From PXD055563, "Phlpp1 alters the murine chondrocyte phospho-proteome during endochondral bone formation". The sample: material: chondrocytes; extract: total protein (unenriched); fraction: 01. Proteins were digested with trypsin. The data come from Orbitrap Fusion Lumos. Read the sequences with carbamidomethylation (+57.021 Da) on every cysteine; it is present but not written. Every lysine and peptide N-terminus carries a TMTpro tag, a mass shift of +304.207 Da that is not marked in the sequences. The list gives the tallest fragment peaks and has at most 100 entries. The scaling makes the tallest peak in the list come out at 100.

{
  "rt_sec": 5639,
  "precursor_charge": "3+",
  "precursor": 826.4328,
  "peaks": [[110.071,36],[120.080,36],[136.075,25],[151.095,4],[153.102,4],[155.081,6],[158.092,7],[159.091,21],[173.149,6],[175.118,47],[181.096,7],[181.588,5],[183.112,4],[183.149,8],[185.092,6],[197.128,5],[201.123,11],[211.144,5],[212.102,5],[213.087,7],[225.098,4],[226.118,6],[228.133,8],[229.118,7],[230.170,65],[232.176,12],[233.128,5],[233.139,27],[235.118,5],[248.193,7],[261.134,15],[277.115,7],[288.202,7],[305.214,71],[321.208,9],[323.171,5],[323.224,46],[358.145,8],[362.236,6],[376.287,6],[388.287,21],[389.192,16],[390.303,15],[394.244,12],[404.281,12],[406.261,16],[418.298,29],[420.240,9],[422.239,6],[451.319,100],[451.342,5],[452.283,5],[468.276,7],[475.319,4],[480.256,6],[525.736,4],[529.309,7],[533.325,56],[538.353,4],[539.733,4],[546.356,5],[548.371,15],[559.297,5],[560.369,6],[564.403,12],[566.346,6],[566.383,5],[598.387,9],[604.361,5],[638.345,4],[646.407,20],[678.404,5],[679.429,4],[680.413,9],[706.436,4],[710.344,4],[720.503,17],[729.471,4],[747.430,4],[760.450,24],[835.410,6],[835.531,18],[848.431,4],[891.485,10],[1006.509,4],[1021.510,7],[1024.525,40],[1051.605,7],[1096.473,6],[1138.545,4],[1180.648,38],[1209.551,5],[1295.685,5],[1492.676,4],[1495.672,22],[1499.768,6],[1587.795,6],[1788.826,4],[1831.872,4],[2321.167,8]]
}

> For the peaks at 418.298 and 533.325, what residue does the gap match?
The two peaks differ by 115.027; this matches aspartate (D), residue mass 115.027.

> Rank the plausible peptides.
IDINMSGFN(deam)ETDDLKR - 0.99

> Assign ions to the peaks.
y1 +R (175.118); y3 +LK (720.503); y4 +D (835.531); y6 +TD (1051.605); y7 +E (1180.648); y8 +N(deam) (1295.685); y10 +GF (1499.768); y13 +NMS (1831.872); b1 +I (418.298); b2 +D (533.325); b3 +I (646.407); b4 +N (760.450); b5 +M (891.485); y1-17 (158.092); a1 (390.303); imm F (120.080); cleaved tag (305.214)

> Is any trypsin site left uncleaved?
Cleavage did not occur after K15; the total is 1.